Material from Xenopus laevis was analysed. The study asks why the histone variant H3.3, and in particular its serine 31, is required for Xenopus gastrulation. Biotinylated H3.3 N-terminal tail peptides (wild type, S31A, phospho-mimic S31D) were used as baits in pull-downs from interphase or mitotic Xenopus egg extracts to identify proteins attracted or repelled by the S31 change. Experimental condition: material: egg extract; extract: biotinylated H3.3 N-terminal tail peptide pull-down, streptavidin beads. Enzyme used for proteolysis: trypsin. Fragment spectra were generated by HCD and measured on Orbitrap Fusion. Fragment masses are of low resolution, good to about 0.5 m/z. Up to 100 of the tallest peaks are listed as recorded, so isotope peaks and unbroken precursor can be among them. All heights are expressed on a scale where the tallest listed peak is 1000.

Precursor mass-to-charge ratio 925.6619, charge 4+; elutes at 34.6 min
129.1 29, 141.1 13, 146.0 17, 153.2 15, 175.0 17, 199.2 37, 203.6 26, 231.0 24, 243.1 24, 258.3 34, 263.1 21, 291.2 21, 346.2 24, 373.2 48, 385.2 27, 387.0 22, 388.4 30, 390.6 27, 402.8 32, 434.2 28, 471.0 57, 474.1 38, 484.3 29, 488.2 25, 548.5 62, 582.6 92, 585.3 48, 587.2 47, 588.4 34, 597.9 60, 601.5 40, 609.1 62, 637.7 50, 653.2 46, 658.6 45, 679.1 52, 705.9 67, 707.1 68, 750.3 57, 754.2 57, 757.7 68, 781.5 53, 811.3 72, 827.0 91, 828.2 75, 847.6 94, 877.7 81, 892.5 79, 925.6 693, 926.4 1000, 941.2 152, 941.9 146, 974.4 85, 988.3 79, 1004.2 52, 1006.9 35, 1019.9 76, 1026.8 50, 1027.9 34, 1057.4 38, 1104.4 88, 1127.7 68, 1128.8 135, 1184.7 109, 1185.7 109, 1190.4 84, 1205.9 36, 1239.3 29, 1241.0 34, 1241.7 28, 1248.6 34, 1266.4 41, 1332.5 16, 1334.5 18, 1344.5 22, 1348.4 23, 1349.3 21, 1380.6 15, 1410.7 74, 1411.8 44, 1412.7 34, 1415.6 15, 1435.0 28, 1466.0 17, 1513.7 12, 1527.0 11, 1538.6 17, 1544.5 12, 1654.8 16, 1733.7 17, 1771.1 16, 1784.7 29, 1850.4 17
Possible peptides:
#1 AGEEKTDSGVETQNSDGNPEEDPLGPNTYYDRSK (strong)
Chemical formula: C152H231N43O65 | Theoretical neutral mass: 3698.6092 Da | Cleavages seen: 13 of 33 | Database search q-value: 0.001 | Protein's organism: Xenopus laevis
Fragment matches: b2 129.1, b4 387.0, y12++ 705.9, y15++ 892.5, y16++ 941.2, b10 974.4, y18++ 1026.8, y20++ 1127.7, y21++ 1184.7, b24-H2O++ 1241.7, y22++ 1248.6, b13 1332.5, y12 1410.7, y12 iso1 1411.8, b28++ 1435.0, y14 1654.8, b32++ 1733.7